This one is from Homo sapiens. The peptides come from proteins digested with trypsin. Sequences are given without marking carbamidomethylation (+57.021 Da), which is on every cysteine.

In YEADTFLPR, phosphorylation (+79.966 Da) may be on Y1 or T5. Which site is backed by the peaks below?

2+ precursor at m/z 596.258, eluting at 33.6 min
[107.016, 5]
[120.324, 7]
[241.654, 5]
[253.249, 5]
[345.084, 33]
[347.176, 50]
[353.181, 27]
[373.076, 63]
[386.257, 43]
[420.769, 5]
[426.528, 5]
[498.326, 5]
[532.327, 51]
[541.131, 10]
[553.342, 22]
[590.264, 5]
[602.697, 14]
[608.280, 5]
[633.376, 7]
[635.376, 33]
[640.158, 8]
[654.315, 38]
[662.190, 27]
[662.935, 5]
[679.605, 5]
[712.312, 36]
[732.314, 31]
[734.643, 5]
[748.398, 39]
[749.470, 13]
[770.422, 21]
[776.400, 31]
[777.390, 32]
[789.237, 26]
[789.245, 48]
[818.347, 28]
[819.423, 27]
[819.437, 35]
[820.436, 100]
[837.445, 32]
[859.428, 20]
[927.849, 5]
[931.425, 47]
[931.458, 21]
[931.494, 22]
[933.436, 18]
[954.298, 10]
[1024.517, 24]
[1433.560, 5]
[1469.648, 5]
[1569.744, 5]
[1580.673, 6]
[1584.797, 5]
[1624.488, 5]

Localized to Y1: Y[+79.9663]EADTFLPR. Modification at Y1 explains b2 at 373.076, y6 at 748.398 and y7 at 819.437; modification at T5 does not.

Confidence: 99%
Fragment annotation: 373.076 b2; 532.327 y4; 789.245 b6-H2O; 748.398 y6; 819.437 y7; 345.084 a2; 931.458 y8-NH3; 541.131 b4-H2O; 633.376 y5